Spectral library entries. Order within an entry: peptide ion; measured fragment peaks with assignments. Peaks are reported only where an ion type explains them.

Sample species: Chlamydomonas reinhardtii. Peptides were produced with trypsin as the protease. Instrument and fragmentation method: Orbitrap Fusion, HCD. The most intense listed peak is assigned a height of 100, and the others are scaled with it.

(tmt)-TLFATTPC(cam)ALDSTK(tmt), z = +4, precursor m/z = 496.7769
120.081	39 (immonium F)
230.096	22 (internal PC(cam)-CO)
230.171	20 (intact tag)
258.091	36 (internal PC(cam))
329.128	36 (internal PC(cam)A)
331.219	17 (b1)
376.276	100 (y1)
442.215	11 (internal PC(cam)AL)
444.302	70 (b2)
477.324	48 (y2)
557.240	19 (internal PC(cam)ALD)
560.799	21 (y8++)
563.376	13 (a3)
564.357	62 (y3)
591.371	90 (b3)
661.376	17 (y4-H2O)
662.409	68 (b4)
679.384	74 (y4)
745.446	55 (b5-H2O)
763.457	33 (b5)
792.470	22 (y5)
846.495	30 (b6-H2O)
863.506	24 (y6)
864.505	44 (b6)
Certainty: high, 99%

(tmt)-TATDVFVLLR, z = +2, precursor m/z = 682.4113
120.081	97 (immonium F)
175.119	89 (y1)
230.171	100 (intact tag)
618.325	68 (b4)
673.405	53 (prec-H2O++)
717.405	41 (b5)
746.492	68 (y6)
861.509	29 (y7)
864.474	71 (b6)
963.538	66 (b7)
1033.603	35 (y9)
1076.611	29 (b8)
Certainty: high, 99%